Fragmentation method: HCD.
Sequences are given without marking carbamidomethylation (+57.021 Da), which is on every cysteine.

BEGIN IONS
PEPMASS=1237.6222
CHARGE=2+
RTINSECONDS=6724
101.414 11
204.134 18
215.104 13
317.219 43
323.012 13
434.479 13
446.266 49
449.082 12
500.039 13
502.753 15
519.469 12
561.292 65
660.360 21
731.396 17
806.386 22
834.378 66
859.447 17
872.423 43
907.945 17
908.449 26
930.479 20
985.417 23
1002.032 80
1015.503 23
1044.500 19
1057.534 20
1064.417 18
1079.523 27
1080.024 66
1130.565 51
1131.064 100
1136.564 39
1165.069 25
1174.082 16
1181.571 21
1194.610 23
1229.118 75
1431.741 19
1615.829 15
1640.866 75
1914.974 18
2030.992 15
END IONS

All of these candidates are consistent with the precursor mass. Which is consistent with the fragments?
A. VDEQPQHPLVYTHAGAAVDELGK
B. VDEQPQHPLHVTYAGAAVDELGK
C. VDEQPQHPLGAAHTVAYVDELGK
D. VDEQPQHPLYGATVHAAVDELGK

Choice B (VDEQPQHPLHVTYAGAAVDELGK). Compare the matched b and y ions: 17 for A, 19 for B, 13 for C and 15 for D.

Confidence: almost certain
Marked peaks: {"204.134": "y2", "215.104": "b2", "317.219": "y3", "446.266": "y4", "561.292": "y5", "660.360": "y6", "731.396": "y7", "806.386": "a7", "834.378": "b7", "859.447": "y9", "872.423": "b16 2+", "907.945": "b17 2+", "908.449": "b17 2+ isotope", "930.479": "y10", "1002.032": "y19 2+", "1044.500": "b9", "1057.534": "y20-NH3 2+", "1079.523": "b20 2+", "1080.024": "b20 2+ isotope", "1130.565": "y21 2+", "1131.064": "y21 2+ isotope", "1181.571": "b10", "1194.610": "y12", "1229.118": "precursor-NH3 2+", "1640.866": "y16"}